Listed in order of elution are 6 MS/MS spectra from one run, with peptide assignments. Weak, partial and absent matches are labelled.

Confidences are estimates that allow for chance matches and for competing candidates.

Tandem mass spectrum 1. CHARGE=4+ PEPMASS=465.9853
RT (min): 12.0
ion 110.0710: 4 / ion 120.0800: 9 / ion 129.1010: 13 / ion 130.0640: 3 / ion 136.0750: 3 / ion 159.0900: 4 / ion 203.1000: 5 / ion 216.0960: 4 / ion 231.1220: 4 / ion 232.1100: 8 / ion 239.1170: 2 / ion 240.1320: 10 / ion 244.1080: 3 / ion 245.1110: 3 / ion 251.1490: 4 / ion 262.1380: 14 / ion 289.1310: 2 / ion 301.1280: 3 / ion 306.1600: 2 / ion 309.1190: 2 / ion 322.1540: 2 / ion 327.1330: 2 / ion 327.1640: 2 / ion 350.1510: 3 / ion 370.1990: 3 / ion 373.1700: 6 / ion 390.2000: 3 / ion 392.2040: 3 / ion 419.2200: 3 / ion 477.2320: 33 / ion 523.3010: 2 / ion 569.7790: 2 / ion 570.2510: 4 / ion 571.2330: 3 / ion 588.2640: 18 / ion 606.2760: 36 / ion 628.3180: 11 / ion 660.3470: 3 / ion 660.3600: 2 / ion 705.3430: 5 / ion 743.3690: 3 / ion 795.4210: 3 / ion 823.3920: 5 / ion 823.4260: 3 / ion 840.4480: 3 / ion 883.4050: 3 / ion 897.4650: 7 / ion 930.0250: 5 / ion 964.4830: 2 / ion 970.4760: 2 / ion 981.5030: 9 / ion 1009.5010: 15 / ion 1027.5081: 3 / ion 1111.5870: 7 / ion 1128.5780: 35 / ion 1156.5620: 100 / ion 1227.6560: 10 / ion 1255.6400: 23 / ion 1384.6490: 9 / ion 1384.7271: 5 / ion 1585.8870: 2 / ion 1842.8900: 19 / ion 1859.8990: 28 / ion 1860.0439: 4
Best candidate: GSKHLHYWFVESQKD
Confidence: very strong
Chemical formula: C86H121N23O24
Cleavages seen: 9 of 14
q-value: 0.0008
Species: Homo sapiens
Residues whose order the peaks leave open: G1-L5, K14-D15
Ions assigned: 262.1380 (y2) | 390.2000 (y3) | 477.2320 (y4) | 239.1170 (y4²⁺) | 606.2760 (y5) | 705.3430 (y6) | 523.3010 (b5) | 660.3600 (b6) | 823.4260 (b7) | 1009.5010 (b8) | 1156.5620 (b9) | 1255.6400 (b10) | 628.3180 (b10²⁺) | 419.2200 (b10³⁺) | 245.1110 (y2-NH3) | 373.1700 (y3-NH3) | 588.2640 (y5-H2O) | 392.2040 (b4-H2O) | 569.7790 (b9-H2O²⁺) | 795.4210 (a7) | 981.5030 (a8) | 1128.5780 (a9) | 1227.6560 (a10) | 216.0960 (int SQ) | 251.1490 (int HL) | 301.1280 (int HY) | 322.1540 (int YW-CO) | 350.1510 (int YW) | 110.0710 (immonium H) | 120.0800 (immonium F) | 136.0750 (immonium Y) | 159.0900 (immonium W)

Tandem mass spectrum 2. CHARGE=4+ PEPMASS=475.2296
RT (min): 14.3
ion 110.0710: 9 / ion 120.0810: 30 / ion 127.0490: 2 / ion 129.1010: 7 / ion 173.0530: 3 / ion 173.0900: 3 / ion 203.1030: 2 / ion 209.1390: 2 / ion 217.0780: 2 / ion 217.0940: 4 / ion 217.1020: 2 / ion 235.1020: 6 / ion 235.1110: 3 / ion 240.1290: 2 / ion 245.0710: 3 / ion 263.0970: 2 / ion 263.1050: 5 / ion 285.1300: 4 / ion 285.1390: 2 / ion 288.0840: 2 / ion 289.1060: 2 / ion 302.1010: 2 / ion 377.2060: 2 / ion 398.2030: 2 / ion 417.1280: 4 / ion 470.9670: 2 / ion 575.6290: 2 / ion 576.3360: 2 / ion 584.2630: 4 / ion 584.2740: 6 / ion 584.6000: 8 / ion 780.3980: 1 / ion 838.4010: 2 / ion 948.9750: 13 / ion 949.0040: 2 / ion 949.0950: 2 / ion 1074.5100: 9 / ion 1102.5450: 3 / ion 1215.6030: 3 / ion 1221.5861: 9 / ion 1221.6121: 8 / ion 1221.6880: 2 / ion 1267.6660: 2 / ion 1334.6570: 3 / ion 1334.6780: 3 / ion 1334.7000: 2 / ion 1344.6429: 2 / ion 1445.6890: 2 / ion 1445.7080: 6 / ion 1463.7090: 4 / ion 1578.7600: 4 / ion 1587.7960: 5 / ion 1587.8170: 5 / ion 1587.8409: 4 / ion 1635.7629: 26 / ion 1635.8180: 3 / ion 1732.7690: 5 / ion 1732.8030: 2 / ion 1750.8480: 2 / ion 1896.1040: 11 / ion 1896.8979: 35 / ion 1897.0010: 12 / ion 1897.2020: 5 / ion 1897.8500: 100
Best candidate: FDGDEIFHVDM[Oxidation]AKKET
Confidence: very strong
Chemical formula: C83H124N20O29S
Cleavages seen: 10 of 15
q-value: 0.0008
Species: Homo sapiens
Residues whose order the peaks leave open: H8-V9, D10-M11, A12-K13, K14-T16
Ions assigned: 377.2060 (y3) | 576.3360 (y5) | 838.4010 (y7) | 1074.5100 (y9) | 1221.5861 (y10) | 1334.6780 (y11) | 1463.7090 (y12) | 1578.7600 (y13) | 1635.7629 (y14) | 1750.8480 (y15) | 584.2740 (y15³⁺) | 263.1050 (b2) | 1445.7080 (y12-H2O) | 1732.7690 (y15-H2O) | 417.1280 (b4-H2O) | 235.1110 (a2) | 470.9670 (precursor-NH3⁴⁺) | 1897.8500 (precursor) | 288.0840 (int DGD) | 302.1010 (int GDE) | 110.0710 (immonium H) | 120.0810 (immonium F) | 584.6000 (y15³⁺+i)

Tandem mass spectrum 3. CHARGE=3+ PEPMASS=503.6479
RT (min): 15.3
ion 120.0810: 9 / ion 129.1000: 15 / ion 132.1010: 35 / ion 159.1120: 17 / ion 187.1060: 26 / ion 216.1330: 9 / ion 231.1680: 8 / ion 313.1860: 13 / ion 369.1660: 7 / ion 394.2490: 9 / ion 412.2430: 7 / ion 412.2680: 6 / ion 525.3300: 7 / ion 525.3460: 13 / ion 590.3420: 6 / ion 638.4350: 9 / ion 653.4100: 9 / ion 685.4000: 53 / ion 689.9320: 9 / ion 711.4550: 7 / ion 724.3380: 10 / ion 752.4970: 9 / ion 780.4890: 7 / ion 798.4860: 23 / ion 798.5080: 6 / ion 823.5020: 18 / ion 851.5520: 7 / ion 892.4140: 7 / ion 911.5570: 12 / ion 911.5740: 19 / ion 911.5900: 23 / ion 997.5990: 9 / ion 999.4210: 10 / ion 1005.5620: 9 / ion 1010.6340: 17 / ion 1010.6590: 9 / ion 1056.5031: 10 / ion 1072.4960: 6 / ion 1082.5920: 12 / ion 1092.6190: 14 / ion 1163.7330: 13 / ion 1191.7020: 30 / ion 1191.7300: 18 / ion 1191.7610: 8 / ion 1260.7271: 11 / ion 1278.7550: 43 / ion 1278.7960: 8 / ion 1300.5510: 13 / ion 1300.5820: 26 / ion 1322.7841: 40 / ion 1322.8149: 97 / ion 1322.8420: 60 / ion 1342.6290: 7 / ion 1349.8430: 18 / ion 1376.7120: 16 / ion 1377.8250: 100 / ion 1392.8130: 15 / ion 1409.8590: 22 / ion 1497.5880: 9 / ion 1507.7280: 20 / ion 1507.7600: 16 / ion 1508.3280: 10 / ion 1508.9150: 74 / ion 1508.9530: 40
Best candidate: VSPSKVILPRGGSVL
Confidence: very strong
Chemical formula: C68H121N19O19
Cleavages seen: 9 of 14
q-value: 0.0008
Species: Homo sapiens
Residues whose order the peaks leave open: P3-K5, P9-G12
Ions assigned: 132.1010 (y1) | 231.1680 (y2) | 685.4000 (y7) | 798.4860 (y8) | 911.5740 (y9) | 1010.6340 (y10) | 1322.8149 (y13) | 1409.8590 (y14) | 187.1060 (b2) | 711.4550 (b7) | 1191.7300 (b12) | 1278.7550 (b13) | 1377.8250 (b14) | 780.4890 (y8-H2O) | 653.4100 (y13-NH3²⁺) | 1392.8130 (y14-NH3) | 1260.7271 (b13-H2O) | 159.1120 (a2) | 1163.7330 (a12) | 1349.8430 (a14) | 1508.9150 (precursor) | 216.1330 (int SK) | 313.1860 (int PSK) | 525.3460 (int PSKVI)

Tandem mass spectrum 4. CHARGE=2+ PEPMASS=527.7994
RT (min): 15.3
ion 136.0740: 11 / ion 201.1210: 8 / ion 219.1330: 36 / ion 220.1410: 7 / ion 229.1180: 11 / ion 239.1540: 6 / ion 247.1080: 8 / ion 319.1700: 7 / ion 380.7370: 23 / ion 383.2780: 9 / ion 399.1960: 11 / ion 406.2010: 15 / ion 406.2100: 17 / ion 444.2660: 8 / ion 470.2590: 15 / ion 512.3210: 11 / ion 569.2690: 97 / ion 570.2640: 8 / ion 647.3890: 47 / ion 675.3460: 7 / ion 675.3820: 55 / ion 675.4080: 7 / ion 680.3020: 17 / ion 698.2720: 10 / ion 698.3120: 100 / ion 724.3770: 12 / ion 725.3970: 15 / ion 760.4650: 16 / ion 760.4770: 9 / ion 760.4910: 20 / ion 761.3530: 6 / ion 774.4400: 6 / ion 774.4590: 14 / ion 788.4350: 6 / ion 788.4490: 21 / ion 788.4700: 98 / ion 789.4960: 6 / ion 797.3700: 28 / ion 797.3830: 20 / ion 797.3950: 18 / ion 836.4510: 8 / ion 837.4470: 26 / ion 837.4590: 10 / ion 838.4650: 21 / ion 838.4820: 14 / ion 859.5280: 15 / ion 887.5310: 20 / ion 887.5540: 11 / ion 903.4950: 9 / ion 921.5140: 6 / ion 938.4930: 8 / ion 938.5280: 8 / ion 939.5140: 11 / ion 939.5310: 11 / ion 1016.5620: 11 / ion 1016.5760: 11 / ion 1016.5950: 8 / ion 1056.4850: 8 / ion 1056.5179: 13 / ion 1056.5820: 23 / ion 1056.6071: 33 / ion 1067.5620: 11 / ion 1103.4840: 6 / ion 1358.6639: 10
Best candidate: HELITLEIS
Confidence: moderate
Competing matches: DIKSKTYSL [very weak]
Ions assigned for the first candidate: 219.1330 (y2) | 675.3820 (y6) | 788.4700 (y7) | 836.4510 (b7) | 201.1210 (y2-H2O)

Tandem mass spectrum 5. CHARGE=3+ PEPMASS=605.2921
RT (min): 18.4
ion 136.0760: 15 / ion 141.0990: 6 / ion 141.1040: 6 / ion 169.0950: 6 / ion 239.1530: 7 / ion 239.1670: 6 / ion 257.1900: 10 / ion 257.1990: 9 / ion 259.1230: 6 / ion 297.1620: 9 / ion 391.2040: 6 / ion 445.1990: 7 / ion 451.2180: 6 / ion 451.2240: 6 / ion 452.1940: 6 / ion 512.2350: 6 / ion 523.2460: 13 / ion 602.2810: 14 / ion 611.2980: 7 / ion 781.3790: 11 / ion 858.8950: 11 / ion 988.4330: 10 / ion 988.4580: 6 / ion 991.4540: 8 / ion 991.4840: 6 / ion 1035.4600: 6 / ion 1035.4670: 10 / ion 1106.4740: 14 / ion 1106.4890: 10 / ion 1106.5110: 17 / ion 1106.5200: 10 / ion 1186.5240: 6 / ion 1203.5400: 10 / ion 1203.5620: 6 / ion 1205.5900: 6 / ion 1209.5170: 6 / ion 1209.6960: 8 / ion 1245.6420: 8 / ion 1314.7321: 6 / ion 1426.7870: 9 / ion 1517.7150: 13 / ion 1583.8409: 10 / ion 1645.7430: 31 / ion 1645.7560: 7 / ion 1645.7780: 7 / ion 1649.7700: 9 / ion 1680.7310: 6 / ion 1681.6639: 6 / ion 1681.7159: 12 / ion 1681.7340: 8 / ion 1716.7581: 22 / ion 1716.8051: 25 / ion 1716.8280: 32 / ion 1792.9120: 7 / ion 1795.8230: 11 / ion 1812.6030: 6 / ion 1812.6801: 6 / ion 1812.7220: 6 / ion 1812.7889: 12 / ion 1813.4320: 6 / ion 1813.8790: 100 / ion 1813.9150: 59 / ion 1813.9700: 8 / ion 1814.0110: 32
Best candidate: PAQIREMFDDVSYDK
Confidence: strong
Chemical formula: C79H120N20O27S
Cleavages seen: 6 of 14
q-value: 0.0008
Species: Homo sapiens
Residues whose order the peaks leave open: I4-M7, F8-D10, S12-K15
Ions assigned: 512.2350 (y4) | 611.2980 (y5) | 988.4330 (y8) | 1517.7150 (y12) | 1645.7560 (y13) | 1716.8051 (y14) | 858.8950 (y14²⁺) | 169.0950 (b2) | 297.1620 (b3) | 1203.5400 (b10) | 602.2810 (b10²⁺) | 1186.5240 (b10-NH3) | 1649.7700 (b14-H2O) | 141.1040 (a2) | 136.0760 (immonium Y)

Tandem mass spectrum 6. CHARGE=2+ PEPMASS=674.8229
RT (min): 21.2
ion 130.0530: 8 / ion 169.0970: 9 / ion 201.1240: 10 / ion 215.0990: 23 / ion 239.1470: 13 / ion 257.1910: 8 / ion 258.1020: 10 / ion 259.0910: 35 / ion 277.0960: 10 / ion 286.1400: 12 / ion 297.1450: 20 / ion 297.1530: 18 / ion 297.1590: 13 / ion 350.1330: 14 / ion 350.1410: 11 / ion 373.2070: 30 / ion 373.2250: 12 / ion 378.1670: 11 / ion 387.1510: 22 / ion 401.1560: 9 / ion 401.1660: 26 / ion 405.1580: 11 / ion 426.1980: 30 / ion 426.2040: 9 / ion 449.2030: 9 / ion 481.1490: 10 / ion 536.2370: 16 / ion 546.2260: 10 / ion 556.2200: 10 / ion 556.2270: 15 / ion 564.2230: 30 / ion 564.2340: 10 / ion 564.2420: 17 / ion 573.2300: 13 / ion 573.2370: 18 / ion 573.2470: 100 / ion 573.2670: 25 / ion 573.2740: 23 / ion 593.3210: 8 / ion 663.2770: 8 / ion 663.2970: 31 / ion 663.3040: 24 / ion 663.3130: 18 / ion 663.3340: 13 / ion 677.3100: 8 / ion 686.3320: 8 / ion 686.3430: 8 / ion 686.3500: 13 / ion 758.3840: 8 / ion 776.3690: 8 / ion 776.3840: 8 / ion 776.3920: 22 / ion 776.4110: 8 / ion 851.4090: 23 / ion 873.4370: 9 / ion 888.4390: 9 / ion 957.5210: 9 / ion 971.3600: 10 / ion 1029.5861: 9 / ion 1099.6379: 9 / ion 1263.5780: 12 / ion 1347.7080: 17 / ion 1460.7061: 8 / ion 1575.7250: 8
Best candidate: DVADYVIPAQEE
Confidence: very strong
Chemical formula: C59H89N13O23
Cleavages seen: 9 of 11
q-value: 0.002
Species: Homo sapiens
Residues whose order the peaks leave open: D1-V2
Ions assigned: 277.0960 (y2) | 405.1580 (y3) | 573.2470 (y5) | 686.3320 (y6) | 215.0990 (b2) | 286.1400 (b3) | 401.1660 (b4) | 564.2340 (b5) | 663.2970 (b6) | 776.3840 (b7) | 873.4370 (b8) | 130.0530 (y1-H2O) | 259.0910 (y2-H2O) | 387.1510 (y3-H2O) | 556.2270 (y5-NH3) | 546.2260 (b5-H2O) | 758.3840 (b7-H2O) | 536.2370 (a5) | 297.1530 (int PAQ) | 350.1330 (int ADY) | 378.1670 (int DYV) | 426.1980 (int PAQE) | 449.2030 (int VADY)

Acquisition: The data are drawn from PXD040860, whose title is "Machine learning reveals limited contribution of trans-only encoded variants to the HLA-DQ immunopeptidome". The origin of the sample is Homo sapiens. Experimental condition: run type: fraction series; strain: IHW09061; material: HLA-homozygous B lymphoblastoid cells; medium: RPMI with 15% fetal bovine serum and sodium pyruvate; extract: HLA-DQ-bound peptides (SPVL3 antibody affinity eluate); fraction: RP-HPLC fraction 21. The peptides went into the measurement without being digested by a protease. What were the spectra measured on? TripleTOF 5600.